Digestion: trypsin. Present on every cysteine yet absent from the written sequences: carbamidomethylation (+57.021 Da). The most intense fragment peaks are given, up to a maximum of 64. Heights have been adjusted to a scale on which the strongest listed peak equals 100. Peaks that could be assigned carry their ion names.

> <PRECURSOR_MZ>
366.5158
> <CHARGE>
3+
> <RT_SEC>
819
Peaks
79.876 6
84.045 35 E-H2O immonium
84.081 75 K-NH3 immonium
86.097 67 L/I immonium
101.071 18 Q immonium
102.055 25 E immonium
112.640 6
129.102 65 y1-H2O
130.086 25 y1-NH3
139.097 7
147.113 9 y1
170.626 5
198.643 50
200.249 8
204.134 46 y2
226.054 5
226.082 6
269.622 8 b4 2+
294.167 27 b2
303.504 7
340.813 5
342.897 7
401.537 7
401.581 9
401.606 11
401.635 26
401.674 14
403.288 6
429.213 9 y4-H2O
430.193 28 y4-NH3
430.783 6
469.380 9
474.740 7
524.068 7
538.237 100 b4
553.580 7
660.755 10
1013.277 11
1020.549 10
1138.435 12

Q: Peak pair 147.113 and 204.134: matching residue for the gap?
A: Gap of 57.021 observed, consistent with residue mass 57.021 for glycine (G).

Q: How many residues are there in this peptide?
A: Number of residues: 9.

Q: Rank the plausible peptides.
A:
1. RHEDIQDGK | 99%

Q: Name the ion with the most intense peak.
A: The signal at m/z 538.237 corresponds to b4, namely the first 4 residues (RHED), charge 1+.

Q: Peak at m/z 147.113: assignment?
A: It is y1 at m/z 147.113: the last residue (K), charge 1+.

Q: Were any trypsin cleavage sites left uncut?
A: 1 missed, following R1.